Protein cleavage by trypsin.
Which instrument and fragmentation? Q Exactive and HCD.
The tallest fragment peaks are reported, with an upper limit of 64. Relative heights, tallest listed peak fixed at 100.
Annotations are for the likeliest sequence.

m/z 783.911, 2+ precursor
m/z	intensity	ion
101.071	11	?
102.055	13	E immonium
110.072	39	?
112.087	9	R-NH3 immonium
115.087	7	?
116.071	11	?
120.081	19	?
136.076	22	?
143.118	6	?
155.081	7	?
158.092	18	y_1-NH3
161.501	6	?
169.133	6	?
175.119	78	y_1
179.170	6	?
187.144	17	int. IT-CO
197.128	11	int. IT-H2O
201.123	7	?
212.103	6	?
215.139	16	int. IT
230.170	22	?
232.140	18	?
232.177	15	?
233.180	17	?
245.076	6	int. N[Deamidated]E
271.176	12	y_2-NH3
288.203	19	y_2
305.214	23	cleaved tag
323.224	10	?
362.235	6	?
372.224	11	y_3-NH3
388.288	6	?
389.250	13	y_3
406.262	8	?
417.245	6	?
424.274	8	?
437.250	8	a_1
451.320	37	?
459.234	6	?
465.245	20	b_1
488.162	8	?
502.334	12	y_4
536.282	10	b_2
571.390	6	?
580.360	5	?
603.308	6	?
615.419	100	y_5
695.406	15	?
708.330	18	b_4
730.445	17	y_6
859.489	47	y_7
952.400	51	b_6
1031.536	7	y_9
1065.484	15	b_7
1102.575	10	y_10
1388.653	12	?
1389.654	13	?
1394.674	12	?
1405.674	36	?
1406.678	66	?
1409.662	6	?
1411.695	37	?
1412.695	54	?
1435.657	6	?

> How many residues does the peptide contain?
The peptide is 11 residues long.

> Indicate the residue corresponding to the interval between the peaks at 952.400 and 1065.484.
A difference of 113.084 is observed; it matches leucine or isoleucine (L/I), residue mass 113.084.

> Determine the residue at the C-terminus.
Residue: arginine (R).

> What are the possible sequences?
1. [TMTpro]-C[Carbamidomethyl]AGN[Deamidated]EDIITLR, 99%

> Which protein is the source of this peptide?
Proliferating cell nuclear antigen (PCNA, P12004), residues 81 to 91.